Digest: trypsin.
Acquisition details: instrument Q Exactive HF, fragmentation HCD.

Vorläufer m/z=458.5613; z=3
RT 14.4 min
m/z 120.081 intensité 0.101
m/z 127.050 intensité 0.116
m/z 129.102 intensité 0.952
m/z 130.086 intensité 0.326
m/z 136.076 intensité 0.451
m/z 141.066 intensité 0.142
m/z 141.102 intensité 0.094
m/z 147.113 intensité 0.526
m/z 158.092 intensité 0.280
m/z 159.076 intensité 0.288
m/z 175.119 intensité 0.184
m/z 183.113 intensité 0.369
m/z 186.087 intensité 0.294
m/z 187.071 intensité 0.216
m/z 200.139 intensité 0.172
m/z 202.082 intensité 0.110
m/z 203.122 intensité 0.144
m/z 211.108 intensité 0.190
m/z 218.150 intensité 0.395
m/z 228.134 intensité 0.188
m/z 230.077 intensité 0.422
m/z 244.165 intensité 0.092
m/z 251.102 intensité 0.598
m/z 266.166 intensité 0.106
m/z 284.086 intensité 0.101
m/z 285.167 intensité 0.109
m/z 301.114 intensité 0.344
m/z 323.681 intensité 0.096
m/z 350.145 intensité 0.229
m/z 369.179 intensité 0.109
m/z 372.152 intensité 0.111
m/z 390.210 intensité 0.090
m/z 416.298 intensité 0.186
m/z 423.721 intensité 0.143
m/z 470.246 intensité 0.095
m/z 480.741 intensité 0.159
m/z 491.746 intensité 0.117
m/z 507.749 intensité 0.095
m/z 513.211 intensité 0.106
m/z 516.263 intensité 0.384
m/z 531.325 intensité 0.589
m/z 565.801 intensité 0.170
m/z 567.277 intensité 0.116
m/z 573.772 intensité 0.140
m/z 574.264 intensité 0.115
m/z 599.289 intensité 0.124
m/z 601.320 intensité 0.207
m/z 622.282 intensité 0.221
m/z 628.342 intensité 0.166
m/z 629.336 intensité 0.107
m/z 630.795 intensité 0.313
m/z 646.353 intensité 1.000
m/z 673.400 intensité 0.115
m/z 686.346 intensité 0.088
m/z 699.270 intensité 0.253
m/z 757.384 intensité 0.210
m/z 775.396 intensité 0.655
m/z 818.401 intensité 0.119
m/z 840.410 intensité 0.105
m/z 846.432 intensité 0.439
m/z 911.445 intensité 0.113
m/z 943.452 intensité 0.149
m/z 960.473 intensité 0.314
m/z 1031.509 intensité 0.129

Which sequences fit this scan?
1. LNDANAEN(deam)DRLK: near certain, 99%

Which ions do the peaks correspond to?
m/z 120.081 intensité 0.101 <unknown>
m/z 127.050 intensité 0.116 <unknown>
m/z 129.102 intensité 0.952 <y1-H2O>
m/z 130.086 intensité 0.326 <y1-NH3>
m/z 136.076 intensité 0.451 <unknown>
m/z 141.066 intensité 0.142 <unknown>
m/z 141.102 intensité 0.094 <unknown>
m/z 147.113 intensité 0.526 <y1>
m/z 158.092 intensité 0.280 <int AN-CO>
m/z 159.076 intensité 0.288 <int DA-CO>
m/z 175.119 intensité 0.184 <unknown>
m/z 183.113 intensité 0.369 <unknown>
m/z 186.087 intensité 0.294 <int AN>
m/z 187.071 intensité 0.216 <int DA>
m/z 200.139 intensité 0.172 <a2>
m/z 202.082 intensité 0.110 <int ND-CO>
m/z 203.122 intensité 0.144 <unknown>
m/z 211.108 intensité 0.190 <b2-NH3>
m/z 218.150 intensité 0.395 <unknown>
m/z 228.134 intensité 0.188 <b2>
m/z 230.077 intensité 0.422 <int ND>
m/z 244.165 intensité 0.092 <unknown>
m/z 251.102 intensité 0.598 <unknown>
m/z 266.166 intensité 0.106 <y4++>
m/z 284.086 intensité 0.101 <unknown>
m/z 285.167 intensité 0.109 <unknown>
m/z 301.114 intensité 0.344 <int NDA>
m/z 323.681 intensité 0.096 <y5++>
m/z 350.145 intensité 0.229 <unknown>
m/z 369.179 intensité 0.109 <unknown>
m/z 372.152 intensité 0.111 <int DANA>
m/z 390.210 intensité 0.090 <unknown>
m/z 416.298 intensité 0.186 <y3>
m/z 423.721 intensité 0.143 <y7++>
m/z 470.246 intensité 0.095 <unknown>
m/z 480.741 intensité 0.159 <y8++>
m/z 491.746 intensité 0.117 <unknown>
m/z 507.749 intensité 0.095 <y9-NH3++>
m/z 513.211 intensité 0.106 <unknown>
m/z 516.263 intensité 0.384 <y9++>
m/z 531.325 intensité 0.589 <y4>
m/z 565.801 intensité 0.170 <unknown>
m/z 567.277 intensité 0.116 <unknown>
m/z 573.772 intensité 0.140 <y10++>
m/z 574.264 intensité 0.115 <unknown>
m/z 599.289 intensité 0.124 <unknown>
m/z 601.320 intensité 0.207 <unknown>
m/z 622.282 intensité 0.221 <y11-NH3++>
m/z 628.342 intensité 0.166 <y5-H2O>
m/z 629.336 intensité 0.107 <unknown>
m/z 630.795 intensité 0.313 <y11++>
m/z 646.353 intensité 1.000 <y5>
m/z 673.400 intensité 0.115 <unknown>
m/z 686.346 intensité 0.088 <unknown>
m/z 699.270 intensité 0.253 <unknown>
m/z 757.384 intensité 0.210 <y6-H2O>
m/z 775.396 intensité 0.655 <y6>
m/z 818.401 intensité 0.119 <unknown>
m/z 840.410 intensité 0.105 <unknown>
m/z 846.432 intensité 0.439 <y7>
m/z 911.445 intensité 0.113 <unknown>
m/z 943.452 intensité 0.149 <y8-NH3>
m/z 960.473 intensité 0.314 <y8>
m/z 1031.509 intensité 0.129 <y9>